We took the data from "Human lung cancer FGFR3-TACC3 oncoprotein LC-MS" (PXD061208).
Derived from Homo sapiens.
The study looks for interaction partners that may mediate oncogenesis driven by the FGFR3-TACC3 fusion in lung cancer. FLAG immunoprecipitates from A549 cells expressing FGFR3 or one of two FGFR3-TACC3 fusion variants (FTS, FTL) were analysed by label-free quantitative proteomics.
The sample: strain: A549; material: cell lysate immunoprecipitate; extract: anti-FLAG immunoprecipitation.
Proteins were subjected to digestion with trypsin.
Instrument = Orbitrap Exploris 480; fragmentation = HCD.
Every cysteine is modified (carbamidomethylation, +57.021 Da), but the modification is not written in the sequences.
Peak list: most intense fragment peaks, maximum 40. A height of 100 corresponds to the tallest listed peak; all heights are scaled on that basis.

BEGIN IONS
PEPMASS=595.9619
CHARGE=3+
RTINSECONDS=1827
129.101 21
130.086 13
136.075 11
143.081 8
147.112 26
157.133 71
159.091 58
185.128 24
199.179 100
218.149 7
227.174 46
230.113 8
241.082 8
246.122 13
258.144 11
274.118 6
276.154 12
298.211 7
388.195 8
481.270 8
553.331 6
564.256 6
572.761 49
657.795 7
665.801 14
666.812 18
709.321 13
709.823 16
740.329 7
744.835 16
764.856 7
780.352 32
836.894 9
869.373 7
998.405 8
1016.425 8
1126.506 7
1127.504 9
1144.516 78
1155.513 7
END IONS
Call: ILAASWPQNREDEEK
Confidence: very strong
Modified residues: none; Formula: C77H120N22O27; Error: -3.1 ppm; Explained intensity: 85%; Cleavages seen: 8 of 14; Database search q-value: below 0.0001; Source protein: DNA repair protein complementing XP-C cells (XPC, Q01831); Residues whose order the peaks leave open: P7-E13
Assignments: 129.101 y_1-H2O | 130.086 y_1-NH3 | 143.081 internal-AA | 147.112 y_1 | 157.133 internal-LA-CO | 159.091 imm. W | 185.128 internal-LA | 199.179 a_2 | 227.174 b_2 | 230.113 internal-AAS | 246.122 internal-SW-CO | 258.144 y_2-H2O | 274.118 internal-SW | 276.154 y_2 | 298.211 b_3 | 572.761 y_9 2+ | 665.801 y_10 2+ | 709.321 y_11 2+ | 709.823 y_11 2+ iso1 | 740.329 internal-PQNRED | 744.835 y_12 2+ | 780.352 y_13 2+ | 836.894 y_14 2+ | 1126.506 y_9-H2O | 1127.504 y_9-H2O iso1 | 1144.516 y_9